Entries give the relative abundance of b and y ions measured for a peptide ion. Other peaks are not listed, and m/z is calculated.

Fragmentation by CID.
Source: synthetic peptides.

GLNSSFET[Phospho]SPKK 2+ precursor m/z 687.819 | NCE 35
<peaks>
mz: 275.208; relInt: 90; label: y2
mz: 285.156; relInt: 100; label: b3
mz: 372.188; relInt: 590; label: b4
mz: 385.178; relInt: 20; label: y6++
mz: 458.712; relInt: 50; label: y7++
mz: 459.293; relInt: 830; label: y4
mz: 502.228; relInt: 150; label: y8++
mz: 545.744; relInt: 260; label: y9++
mz: 602.766; relInt: 1000; label: y10++
mz: 606.288; relInt: 100; label: b6
mz: 640.307; relInt: 240; label: y5
mz: 659.308; relInt: 140; label: y11++
mz: 735.331; relInt: 80; label: b7
mz: 769.349; relInt: 170; label: y6
mz: 916.345; relInt: 560; label: b8
mz: 1003.377; relInt: 560; label: b9
mz: 1090.482; relInt: 340; label: y9
mz: 1100.430; relInt: 20; label: b10
mz: 1204.525; relInt: 100; label: y10
mz: 1228.525; relInt: 120; label: b11
</peaks>

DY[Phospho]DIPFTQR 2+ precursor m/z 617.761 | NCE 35
<peaks>
mz: 303.178; relInt: 10; label: y2
mz: 359.064; relInt: 20; label: b2
mz: 404.225; relInt: 30; label: y3
mz: 474.091; relInt: 310; label: b3
mz: 551.294; relInt: 20; label: y4
mz: 560.247; relInt: 50; label: y8++
mz: 587.175; relInt: 380; label: b4
mz: 648.346; relInt: 1000; label: y5
mz: 684.228; relInt: 10; label: b5
mz: 761.430; relInt: 30; label: y6
mz: 831.296; relInt: 10; label: b6
mz: 876.457; relInt: 30; label: y7
mz: 1060.402; relInt: 10; label: b8
</peaks>

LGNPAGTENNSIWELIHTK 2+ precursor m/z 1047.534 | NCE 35
<peaks>
mz: 385.219; relInt: 100; label: y3
mz: 453.246; relInt: 30; label: b5
mz: 498.303; relInt: 60; label: y4
mz: 510.267; relInt: 20; label: b6
mz: 611.315; relInt: 100; label: b7
mz: 740.357; relInt: 120; label: b8
mz: 792.904; relInt: 10; label: y13++
mz: 821.415; relInt: 50; label: y14++
mz: 854.400; relInt: 30; label: b9
mz: 856.934; relInt: 30; label: y15++
mz: 905.460; relInt: 1000; label: y16++
mz: 923.958; relInt: 100; label: b17++
mz: 926.509; relInt: 310; label: y7
mz: 962.482; relInt: 150; label: y17++
mz: 968.443; relInt: 20; label: b10
mz: 974.482; relInt: 100; label: b18++
mz: 990.992; relInt: 120; label: y18++
mz: 1039.594; relInt: 100; label: y8
mz: 1126.625; relInt: 80; label: y9
mz: 1168.559; relInt: 50; label: b12
mz: 1240.668; relInt: 60; label: y10
mz: 1354.639; relInt: 160; label: b13
mz: 1483.754; relInt: 140; label: y12
mz: 1584.802; relInt: 40; label: y13
mz: 1596.765; relInt: 40; label: b15
mz: 1641.823; relInt: 130; label: y14
mz: 1709.849; relInt: 70; label: b16
mz: 1712.860; relInt: 20; label: y15
mz: 1809.913; relInt: 10; label: y16
mz: 1846.908; relInt: 30; label: b17
</peaks>

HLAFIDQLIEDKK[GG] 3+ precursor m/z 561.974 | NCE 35
<peaks>
mz: 251.150; relInt: 20; label: b2
mz: 261.156; relInt: 50; label: y1
mz: 291.674; relInt: 20; label: b5++
mz: 322.187; relInt: 10; label: b3
mz: 349.187; relInt: 100; label: b6++
mz: 373.706; relInt: 210; label: y5++
mz: 389.251; relInt: 70; label: y2
mz: 413.216; relInt: 130; label: b7++
mz: 430.248; relInt: 90; label: y6++
mz: 469.256; relInt: 90; label: b4
mz: 469.758; relInt: 660; label: b8++
mz: 494.277; relInt: 40; label: y7++
mz: 504.278; relInt: 300; label: y3
mz: 526.300; relInt: 210; label: b9++
mz: 551.791; relInt: 20; label: y8++
mz: 582.340; relInt: 200; label: b5
mz: 590.822; relInt: 40; label: b10++
mz: 633.320; relInt: 1000; label: y4
mz: 648.335; relInt: 10; label: b11++
mz: 697.367; relInt: 110; label: b6
mz: 712.383; relInt: 20; label: b12++
mz: 717.385; relInt: 70; label: y11++
mz: 746.404; relInt: 740; label: y5
mz: 773.927; relInt: 30; label: y12++
mz: 825.425; relInt: 640; label: b7
mz: 859.488; relInt: 100; label: y6
mz: 938.509; relInt: 490; label: b8
mz: 1051.594; relInt: 20; label: b9
</peaks>

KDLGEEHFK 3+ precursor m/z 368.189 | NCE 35
<peaks>
mz: 147.113; relInt: 80; label: y1
mz: 216.124; relInt: 120; label: y3++
mz: 244.129; relInt: 50; label: b2
mz: 272.142; relInt: 90; label: b5++
mz: 280.645; relInt: 280; label: y4++
mz: 294.181; relInt: 160; label: y2
mz: 336.664; relInt: 40; label: b6++
mz: 345.166; relInt: 40; label: y5++
mz: 373.677; relInt: 110; label: y6++
mz: 405.193; relInt: 90; label: b7++
mz: 414.235; relInt: 140; label: b4
mz: 430.219; relInt: 440; label: y7++
mz: 431.240; relInt: 170; label: y3
mz: 478.727; relInt: 250; label: b8++
mz: 487.733; relInt: 1000; label: y8++
mz: 543.277; relInt: 110; label: b5
mz: 560.283; relInt: 70; label: y4
mz: 672.320; relInt: 20; label: b6
mz: 689.325; relInt: 20; label: y5
mz: 746.347; relInt: 180; label: y6
</peaks>

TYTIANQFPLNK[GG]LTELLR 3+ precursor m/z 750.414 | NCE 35
<peaks>
mz: 265.118; relInt: 160; label: b2
mz: 265.668; relInt: 20; label: y4++
mz: 288.203; relInt: 30; label: y2
mz: 366.166; relInt: 110; label: b3
mz: 372.734; relInt: 10; label: y6++
mz: 401.287; relInt: 90; label: y3
mz: 479.250; relInt: 40; label: b4
mz: 493.803; relInt: 110; label: y7++
mz: 530.330; relInt: 100; label: y4
mz: 550.287; relInt: 130; label: b5
mz: 607.367; relInt: 40; label: y9++
mz: 631.377; relInt: 330; label: y5
mz: 655.893; relInt: 510; label: y10++
mz: 729.427; relInt: 410; label: y11++
mz: 744.461; relInt: 80; label: y6
mz: 792.389; relInt: 90; label: b7
mz: 793.457; relInt: 160; label: y12++
mz: 809.933; relInt: 30; label: b13++
mz: 850.478; relInt: 660; label: y13++
mz: 860.457; relInt: 20; label: b14++
mz: 885.997; relInt: 1000; label: y14++
mz: 924.978; relInt: 20; label: b15++
mz: 939.457; relInt: 90; label: b8
mz: 942.539; relInt: 430; label: y15++
mz: 981.520; relInt: 20; label: b16++
mz: 986.599; relInt: 40; label: y7
mz: 1038.062; relInt: 10; label: b17++
mz: 1074.594; relInt: 20; label: y17++
mz: 1100.642; relInt: 30; label: y8
mz: 1149.594; relInt: 10; label: b10
mz: 1310.779; relInt: 80; label: y10
mz: 1457.848; relInt: 20; label: y11
</peaks>

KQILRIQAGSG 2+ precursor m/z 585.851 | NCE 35
<peaks>
mz: 220.093; relInt: 20; label: y3
mz: 257.161; relInt: 60; label: b2
mz: 291.130; relInt: 30; label: y4
mz: 370.245; relInt: 80; label: b3
mz: 376.761; relInt: 40; label: b6++
mz: 401.233; relInt: 60; label: y8++
mz: 419.188; relInt: 50; label: y5
mz: 440.790; relInt: 190; label: b7++
mz: 457.775; relInt: 80; label: y9++
mz: 476.309; relInt: 450; label: b8++
mz: 483.329; relInt: 240; label: b4
mz: 504.819; relInt: 350; label: b9++
mz: 521.804; relInt: 110; label: y10++
mz: 532.273; relInt: 80; label: y6
mz: 548.335; relInt: 390; label: b10++
mz: 639.430; relInt: 180; label: b5
mz: 688.374; relInt: 260; label: y7
mz: 752.514; relInt: 170; label: b6
mz: 801.458; relInt: 470; label: y8
mz: 880.573; relInt: 270; label: b7
mz: 914.542; relInt: 890; label: y9
mz: 951.610; relInt: 70; label: b8
mz: 1008.631; relInt: 30; label: b9
mz: 1042.600; relInt: 1000; label: y10
</peaks>

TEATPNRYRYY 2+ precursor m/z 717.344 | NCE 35
<peaks>
mz: 231.098; relInt: 50; label: b2
mz: 302.135; relInt: 40; label: b3
mz: 345.145; relInt: 20; label: y2
mz: 403.182; relInt: 20; label: b4
mz: 501.246; relInt: 20; label: y3
mz: 516.257; relInt: 60; label: y7++
mz: 545.275; relInt: 190; label: b9++
mz: 566.780; relInt: 40; label: y8++
mz: 602.299; relInt: 1000; label: y9++
mz: 614.278; relInt: 90; label: b6
mz: 626.807; relInt: 70; label: b10++
mz: 664.309; relInt: 70; label: y4
mz: 666.820; relInt: 20; label: y10++
mz: 770.379; relInt: 30; label: b7
mz: 933.442; relInt: 10; label: b8
mz: 934.453; relInt: 10; label: y6
mz: 1031.506; relInt: 10; label: y7
</peaks>

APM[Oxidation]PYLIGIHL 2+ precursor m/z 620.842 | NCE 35
<peaks>
mz: 269.161; relInt: 160; label: y2
mz: 316.133; relInt: 70; label: b3
mz: 382.245; relInt: 20; label: y3
mz: 439.266; relInt: 240; label: y4
mz: 463.279; relInt: 40; label: y8++
mz: 536.797; relInt: 920; label: y9++
mz: 552.350; relInt: 170; label: y5
mz: 555.294; relInt: 580; label: b10++
mz: 576.249; relInt: 100; label: b5
mz: 585.323; relInt: 660; label: y10++
mz: 665.434; relInt: 90; label: y6
mz: 689.333; relInt: 70; label: b6
mz: 802.417; relInt: 130; label: b7
mz: 828.498; relInt: 60; label: y7
mz: 859.438; relInt: 30; label: b8
mz: 925.551; relInt: 1000; label: y8
mz: 972.522; relInt: 210; label: b9
mz: 1072.586; relInt: 130; label: y9
</peaks>

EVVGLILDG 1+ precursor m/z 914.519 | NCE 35
<peaks>
mz: 385.208; relInt: 20; label: b4
mz: 417.234; relInt: 20; label: y4
mz: 498.292; relInt: 250; label: b5
mz: 530.318; relInt: 20; label: y5
mz: 587.340; relInt: 90; label: y6
mz: 611.376; relInt: 880; label: b6
mz: 686.408; relInt: 210; label: y7
mz: 724.460; relInt: 880; label: b7
mz: 785.477; relInt: 20; label: y8
mz: 839.487; relInt: 1000; label: b8
</peaks>

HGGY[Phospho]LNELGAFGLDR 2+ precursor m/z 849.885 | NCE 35
<peaks>
mz: 252.109; relInt: 30; label: b3
mz: 290.146; relInt: 40; label: y2
mz: 403.230; relInt: 50; label: y3
mz: 424.735; relInt: 50; label: y8++
mz: 426.158; relInt: 40; label: b7++
mz: 460.251; relInt: 320; label: y4
mz: 482.700; relInt: 30; label: b8++
mz: 489.256; relInt: 20; label: y9++
mz: 495.139; relInt: 220; label: b4
mz: 511.211; relInt: 40; label: b9++
mz: 546.729; relInt: 20; label: b10++
mz: 607.320; relInt: 400; label: y5
mz: 608.223; relInt: 220; label: b5
mz: 620.263; relInt: 40; label: b11++
mz: 648.774; relInt: 30; label: b12++
mz: 678.357; relInt: 360; label: y6
mz: 705.316; relInt: 130; label: b13++
mz: 722.266; relInt: 320; label: b6
mz: 724.334; relInt: 60; label: y12++
mz: 735.378; relInt: 1000; label: y7
mz: 752.845; relInt: 180; label: y13++
mz: 762.830; relInt: 110; label: b14++
mz: 781.356; relInt: 100; label: y14++
mz: 964.392; relInt: 520; label: b8
mz: 977.505; relInt: 260; label: y9
mz: 1021.414; relInt: 160; label: b9
mz: 1091.548; relInt: 500; label: y10
mz: 1092.451; relInt: 390; label: b10
mz: 1204.632; relInt: 300; label: y11
mz: 1239.519; relInt: 290; label: b11
mz: 1296.541; relInt: 70; label: b12
mz: 1409.625; relInt: 90; label: b13
mz: 1447.662; relInt: 110; label: y12
mz: 1504.683; relInt: 620; label: y13
mz: 1524.652; relInt: 340; label: b14
mz: 1561.705; relInt: 240; label: y14
</peaks>

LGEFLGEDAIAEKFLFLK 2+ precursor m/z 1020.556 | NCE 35
<peaks>
mz: 300.155; relInt: 30; label: b3
mz: 407.265; relInt: 120; label: y3
mz: 447.224; relInt: 140; label: b4
mz: 520.349; relInt: 100; label: y4
mz: 554.842; relInt: 30; label: y9++
mz: 560.308; relInt: 100; label: b5
mz: 590.360; relInt: 30; label: y10++
mz: 617.329; relInt: 40; label: b6
mz: 647.874; relInt: 20; label: y11++
mz: 667.418; relInt: 200; label: y5
mz: 687.351; relInt: 10; label: b13++
mz: 712.395; relInt: 30; label: y12++
mz: 740.906; relInt: 150; label: y13++
mz: 746.372; relInt: 120; label: b7
mz: 760.885; relInt: 50; label: b14++
mz: 795.513; relInt: 320; label: y6
mz: 797.448; relInt: 170; label: y14++
mz: 817.427; relInt: 60; label: b15++
mz: 861.399; relInt: 190; label: b8
mz: 870.982; relInt: 490; label: y15++
mz: 890.961; relInt: 30; label: b16++
mz: 924.555; relInt: 280; label: y7
mz: 932.436; relInt: 180; label: b9
mz: 935.503; relInt: 150; label: y16++
mz: 947.503; relInt: 50; label: b17++
mz: 964.014; relInt: 140; label: y17++
mz: 995.592; relInt: 910; label: y8
mz: 1045.520; relInt: 150; label: b10
mz: 1108.677; relInt: 350; label: y9
mz: 1116.557; relInt: 90; label: b11
mz: 1179.714; relInt: 570; label: y10
mz: 1245.600; relInt: 130; label: b12
mz: 1294.741; relInt: 500; label: y11
mz: 1373.695; relInt: 50; label: b13
mz: 1423.783; relInt: 220; label: y12
mz: 1480.805; relInt: 1000; label: y13
mz: 1520.763; relInt: 110; label: b14
mz: 1593.889; relInt: 180; label: y14
mz: 1633.847; relInt: 170; label: b15
mz: 1740.957; relInt: 20; label: y15
mz: 1780.916; relInt: 130; label: b16
mz: 1894.000; relInt: 50; label: b17
</peaks>

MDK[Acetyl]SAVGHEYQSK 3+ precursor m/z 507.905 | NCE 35
<peaks>
mz: 234.145; relInt: 20; label: y2
mz: 247.075; relInt: 90; label: b2
mz: 362.203; relInt: 10; label: y3
mz: 396.188; relInt: 100; label: y6++
mz: 417.180; relInt: 160; label: b3
mz: 424.698; relInt: 160; label: y7++
mz: 434.703; relInt: 40; label: b8++
mz: 474.233; relInt: 120; label: y8++
mz: 499.224; relInt: 70; label: b9++
mz: 525.267; relInt: 80; label: y4
mz: 553.267; relInt: 670; label: y10++
mz: 575.249; relInt: 20; label: b5
mz: 638.320; relInt: 590; label: y11++
mz: 644.785; relInt: 30; label: b11++
mz: 654.309; relInt: 170; label: y5
mz: 674.318; relInt: 20; label: b6
mz: 688.301; relInt: 30; label: b12++
mz: 695.833; relInt: 1000; label: y12++
mz: 731.339; relInt: 20; label: b7
mz: 791.368; relInt: 30; label: y6
mz: 848.390; relInt: 90; label: y7
mz: 947.458; relInt: 20; label: y8
mz: 1018.495; relInt: 10; label: y9
mz: 1105.527; relInt: 20; label: y10
</peaks>

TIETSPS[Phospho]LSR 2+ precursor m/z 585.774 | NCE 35
<peaks>
mz: 175.119; relInt: 40; label: y1
mz: 215.139; relInt: 500; label: b2
mz: 262.151; relInt: 100; label: y2
mz: 320.147; relInt: 180; label: y5++
mz: 344.182; relInt: 280; label: b3
mz: 363.663; relInt: 20; label: y6++
mz: 375.235; relInt: 40; label: y3
mz: 414.187; relInt: 50; label: y7++
mz: 445.229; relInt: 210; label: b4
mz: 478.708; relInt: 450; label: y8++
mz: 532.261; relInt: 300; label: b5
mz: 535.250; relInt: 130; label: y9++
mz: 542.233; relInt: 240; label: y4
mz: 629.314; relInt: 40; label: b6
mz: 639.286; relInt: 910; label: y5
mz: 726.318; relInt: 360; label: y6
mz: 796.312; relInt: 20; label: b7
mz: 827.366; relInt: 660; label: y7
mz: 909.396; relInt: 30; label: b8
mz: 956.408; relInt: 1000; label: y8
mz: 996.429; relInt: 20; label: b9
</peaks>